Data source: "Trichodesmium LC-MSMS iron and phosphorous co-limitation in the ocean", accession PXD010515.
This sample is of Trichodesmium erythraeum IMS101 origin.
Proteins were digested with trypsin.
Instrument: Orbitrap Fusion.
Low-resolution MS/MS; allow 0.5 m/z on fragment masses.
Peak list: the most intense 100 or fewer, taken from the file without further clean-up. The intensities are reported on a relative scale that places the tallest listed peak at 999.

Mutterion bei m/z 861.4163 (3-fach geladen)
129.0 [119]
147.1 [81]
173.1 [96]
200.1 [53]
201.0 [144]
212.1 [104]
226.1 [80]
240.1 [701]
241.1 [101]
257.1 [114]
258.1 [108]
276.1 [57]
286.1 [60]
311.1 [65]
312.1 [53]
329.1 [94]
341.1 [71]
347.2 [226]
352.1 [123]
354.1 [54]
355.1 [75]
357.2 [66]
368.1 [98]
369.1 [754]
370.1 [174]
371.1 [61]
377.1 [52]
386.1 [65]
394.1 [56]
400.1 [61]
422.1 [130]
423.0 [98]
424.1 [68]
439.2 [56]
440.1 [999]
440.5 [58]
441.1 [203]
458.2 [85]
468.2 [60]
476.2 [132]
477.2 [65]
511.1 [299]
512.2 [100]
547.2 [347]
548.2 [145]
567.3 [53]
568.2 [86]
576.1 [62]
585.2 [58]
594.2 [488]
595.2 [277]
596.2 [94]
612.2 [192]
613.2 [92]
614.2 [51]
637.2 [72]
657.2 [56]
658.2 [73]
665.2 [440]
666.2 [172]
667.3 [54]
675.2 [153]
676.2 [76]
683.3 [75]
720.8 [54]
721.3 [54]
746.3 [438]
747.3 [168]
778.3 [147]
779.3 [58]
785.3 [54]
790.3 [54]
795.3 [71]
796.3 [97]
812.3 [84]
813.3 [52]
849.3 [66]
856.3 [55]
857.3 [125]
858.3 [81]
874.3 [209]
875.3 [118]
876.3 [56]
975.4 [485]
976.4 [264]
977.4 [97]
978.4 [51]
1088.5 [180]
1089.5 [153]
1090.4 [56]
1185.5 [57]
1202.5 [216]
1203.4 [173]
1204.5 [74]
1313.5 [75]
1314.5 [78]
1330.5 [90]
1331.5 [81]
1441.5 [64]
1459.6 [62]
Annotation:
129.0 → y1-H2O+
147.1 → y1+
212.1 → a2+
240.1 → b2+
276.1 → y2+
329.1 → y3-H2O+
341.1 → a3+
347.2 → y3+
352.1 → b3-NH3+
369.1 → b3+
370.1 → b3+ M+1
422.1 → b4-H2O+
440.1 → b4+
458.2 → y4-H2O+
476.2 → y4+
511.1 → b5+
512.2 → b5+ M+1
547.2 → y5+
548.2 → y5+ M+1
594.2 → b6-H2O+
612.2 → b6+
613.2 → b6+ M+1
658.2 → y6-NH3+
665.2 → b7-H2O+
675.2 → y6+
676.2 → y6+ M+1
683.3 → b7+
720.8 → y13-H2O++
746.3 → y7+
747.3 → y7+ M+1
778.3 → b8-H2O+
795.3 → b15-H2O++
796.3 → b8+
856.3 → y8-H2O+
857.3 → y8-NH3+
874.3 → y8+
875.3 → y8+ M+1
975.4 → y9+
976.4 → y9+ M+1
1088.5 → y10+
1089.5 → y10+ M+1
1185.5 → y11-NH3+
1202.5 → y11+
1203.4 → y11+ M+1
1313.5 → y12-NH3+
1314.5 → y12-NH3+ M+1
1330.5 → y12+
1331.5 → y12+ M+1
Match: [-17.0265]-QQEAATALAEQQQNLTQAQAEAEK (confidence 0.99)
Chemical formula: C106H172N32O43
Monoisotopic mass: 2581.2256 Da
Precursor error: +0.6 ppm
Explained intensity: 70%
Bonds covered: 19 of 23
Protein match: ATP synthase subunit b (atpF, Q112Z4)
Organism: Trichodesmium erythraeum
Neutral mass: 2581.227 Da
Order not shown by the fragments: Q1-Q2, A9-Q12